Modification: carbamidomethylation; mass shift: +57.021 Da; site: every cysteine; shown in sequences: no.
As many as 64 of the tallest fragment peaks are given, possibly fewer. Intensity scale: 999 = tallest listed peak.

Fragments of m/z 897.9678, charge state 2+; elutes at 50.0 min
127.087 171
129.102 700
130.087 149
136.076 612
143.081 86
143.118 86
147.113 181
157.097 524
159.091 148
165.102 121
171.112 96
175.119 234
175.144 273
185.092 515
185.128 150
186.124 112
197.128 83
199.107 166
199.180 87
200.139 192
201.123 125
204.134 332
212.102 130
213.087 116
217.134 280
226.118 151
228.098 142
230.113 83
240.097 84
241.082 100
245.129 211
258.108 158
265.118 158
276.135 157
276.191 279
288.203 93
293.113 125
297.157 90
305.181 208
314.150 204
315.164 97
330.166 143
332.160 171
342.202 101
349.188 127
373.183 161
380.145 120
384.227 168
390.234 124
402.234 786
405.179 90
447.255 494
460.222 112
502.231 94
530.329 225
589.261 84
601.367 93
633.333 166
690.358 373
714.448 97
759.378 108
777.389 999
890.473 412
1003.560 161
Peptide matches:
* SPFQEYTDLLAKPTGK (secure, 99%)
Elemental formula: C82H127N19O26 | Calculated mass: 1793.9200 Da | Mass error: +0.6 ppm | Bonds covered: 11 of 15 | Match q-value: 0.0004 | Neutral mass: 1793.921 Da
Marked peaks:
| m/z | ion |
|---|---|
| 147.113 | y1+ +K |
| 204.134 | y2+ +G |
| 305.181 | y3+ +T |
| 402.234 | y4+ +P |
| 530.329 | y5+ +K |
| 601.367 | y6+ +A |
| 714.448 | y7+ +L |
| 185.092 | b2+ +SP |
| 332.160 | b3+ +F |
| 460.222 | b4+ +Q |
| 589.261 | b5+ +E |
| 129.102 | y1-H2O+ |
| 130.087 | y1-NH3+ |
| 186.124 | y2-H2O+ |
| 384.227 | y4-H2O+ |
| 314.150 | b3-H2O+ |
| 157.097 | a2+ |
| 330.166 | int TDL |
| 342.202 | int DLL |
| 380.145 | int YTD |
| 405.179 | int FQE |
| 502.231 | int PFQE |
| 136.076 | imm. Y |

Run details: The protease used was trypsin. Fragmentation used: HCD.